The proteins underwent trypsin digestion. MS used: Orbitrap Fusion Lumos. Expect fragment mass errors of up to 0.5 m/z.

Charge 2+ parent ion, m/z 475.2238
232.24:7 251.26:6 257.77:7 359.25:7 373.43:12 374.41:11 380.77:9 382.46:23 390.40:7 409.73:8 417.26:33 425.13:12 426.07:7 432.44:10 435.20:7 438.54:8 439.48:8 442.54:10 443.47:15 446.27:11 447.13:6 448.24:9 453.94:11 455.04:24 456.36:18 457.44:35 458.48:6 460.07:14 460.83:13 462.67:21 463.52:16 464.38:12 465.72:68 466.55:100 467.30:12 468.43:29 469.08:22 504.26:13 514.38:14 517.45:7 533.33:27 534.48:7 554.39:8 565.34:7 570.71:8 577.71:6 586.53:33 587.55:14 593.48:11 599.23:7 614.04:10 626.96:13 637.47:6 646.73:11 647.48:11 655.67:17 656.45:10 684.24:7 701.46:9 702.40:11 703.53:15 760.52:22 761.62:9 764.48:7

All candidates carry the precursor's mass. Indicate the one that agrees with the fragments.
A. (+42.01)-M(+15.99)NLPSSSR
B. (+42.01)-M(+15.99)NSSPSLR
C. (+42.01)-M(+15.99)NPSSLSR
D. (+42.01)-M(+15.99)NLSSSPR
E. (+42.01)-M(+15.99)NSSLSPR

D. Ion matches (b and y): 6 for A, 3 for B, 4 for C, 8 for D and 4 for E.

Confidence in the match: 0.99
Fragment ions: 466.55 = precursor-H2O 2+, 417.26 = b_3, 533.33 = y_5, 760.52 = y_7, 504.26 = b_4, 446.27 = y_4, 761.62 = y_7 iso1, 380.77 = y_7 2+, 359.25 = y_3, 534.48 = y_5 iso1